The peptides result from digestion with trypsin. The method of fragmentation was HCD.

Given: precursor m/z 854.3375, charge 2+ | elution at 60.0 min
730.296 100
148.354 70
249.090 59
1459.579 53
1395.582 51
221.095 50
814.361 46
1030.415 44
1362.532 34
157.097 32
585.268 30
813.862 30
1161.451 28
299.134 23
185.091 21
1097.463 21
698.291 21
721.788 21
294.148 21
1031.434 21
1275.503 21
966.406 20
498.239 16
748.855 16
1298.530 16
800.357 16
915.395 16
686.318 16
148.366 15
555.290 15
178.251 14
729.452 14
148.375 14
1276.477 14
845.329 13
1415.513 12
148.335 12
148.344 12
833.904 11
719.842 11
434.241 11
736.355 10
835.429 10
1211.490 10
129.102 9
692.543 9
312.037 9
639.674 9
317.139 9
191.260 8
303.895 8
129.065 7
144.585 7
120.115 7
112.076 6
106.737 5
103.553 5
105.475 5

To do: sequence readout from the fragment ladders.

The precursor m/z of 854.3375 at charge 2+ translates to a neutral mass of 1706.660 Da.

Series: y; read from: C-terminus; start: water plus a proton (19.018):
y2 294.148: +275.130 = perhaps F + Q, or K + M(+15.99) (order unknown)
y4 498.239: +204.091 = perhaps F + G (order unknown)
y5 585.268: +87.029 = S
y6 686.318: +101.050 = T
y7 800.357: +114.039 = N
y8 915.395: +115.038 = D
y9 1030.415: +115.020 = D
y10 1161.451: +131.036 = M
y11 1275.503: +114.052 = N
y12 1362.532: +87.029 = S
y13 1459.579: +97.047 = P
Remaining mass between the last y ion and MH+: 248.09 = perhaps M(+15.99) + T (order unknown)

So far the sequence reads <248.09>PSNMDDNTS<204.091><275.130>, with masses in place of the unread parts.

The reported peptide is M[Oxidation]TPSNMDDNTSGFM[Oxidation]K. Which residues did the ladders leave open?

- M[Oxidation]T: calculated 248.083, observed 248.09
- GF: calculated 204.090, observed 204.091
- M[Oxidation]K: calculated 275.130, observed 275.130
Calculated mass 1706.659 Da; observed 1706.660 Da.

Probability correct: 99%
Peak labels: y2 294.15; y4 498.24; y5 585.27; y6 686.32; y7 800.36; y8 915.40; y9 1030.42; y10 1161.45; y11 1275.50; y12 1362.53; y13 1459.58; y13++ 730.30; b2 249.09; y1-H2O 129.10; y4-CH4SO 434.24; y10-CH4SO 1097.46; y12-CH4SO 1298.53; y13-CH4SO 1395.58; y13-NH3++ 721.79; b2-CH4SO 185.09; a2 221.10; prec-H2O++ 845.33; internal PSN 299.13